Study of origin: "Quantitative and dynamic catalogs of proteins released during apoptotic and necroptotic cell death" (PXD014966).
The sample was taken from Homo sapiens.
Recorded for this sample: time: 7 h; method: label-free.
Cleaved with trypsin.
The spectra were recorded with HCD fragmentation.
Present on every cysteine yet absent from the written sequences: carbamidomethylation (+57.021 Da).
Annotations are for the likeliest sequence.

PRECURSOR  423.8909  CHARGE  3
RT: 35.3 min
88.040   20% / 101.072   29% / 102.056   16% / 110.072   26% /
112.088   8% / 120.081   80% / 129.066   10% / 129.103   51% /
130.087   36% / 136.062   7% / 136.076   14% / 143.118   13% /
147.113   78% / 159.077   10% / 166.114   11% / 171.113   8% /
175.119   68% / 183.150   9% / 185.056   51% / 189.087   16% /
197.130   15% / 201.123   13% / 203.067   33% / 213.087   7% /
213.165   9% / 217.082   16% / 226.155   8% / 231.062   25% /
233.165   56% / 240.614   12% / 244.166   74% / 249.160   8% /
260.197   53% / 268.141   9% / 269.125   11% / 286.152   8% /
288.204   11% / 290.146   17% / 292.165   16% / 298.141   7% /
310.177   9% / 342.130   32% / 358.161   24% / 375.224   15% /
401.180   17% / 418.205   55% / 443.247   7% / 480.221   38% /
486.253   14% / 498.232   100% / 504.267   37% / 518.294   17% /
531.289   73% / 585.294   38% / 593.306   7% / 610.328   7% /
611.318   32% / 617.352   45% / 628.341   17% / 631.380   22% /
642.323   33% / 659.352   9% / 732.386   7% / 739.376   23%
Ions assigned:
y1: 175.119
y2: 290.146
y3: 418.205
y4: 531.289
y5: 659.352
b2: 286.152
b4: 498.232
b5: 611.318
b6: 739.376
y3-NH3: 401.180
y5-NH3: 642.323
b2-H2O: 268.141
b2-NH3: 269.125
b4-H2O: 480.221
b4-H2O(2+): 240.614
b5-H2O: 593.306
a1: 102.056
immonium D: 88.040
immonium Q: 101.072
immonium R-NH3: 112.088
Best hit: ERPDLQLQDR, near certain, 99%
Formula: C52H88N18O19
Calculated monoisotopic mass: 1268.6473 Da
Matched intensity: 35%
Backbone bonds with an ion: 7 of 9
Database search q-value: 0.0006
Source protein: General transcription factor 3C polypeptide 1 (GTF3C1, Q12789)
Position in protein: 65-74
Measured neutral mass: 1268.651 Da
Residues the ladder does not order: E1-R2, P3-D4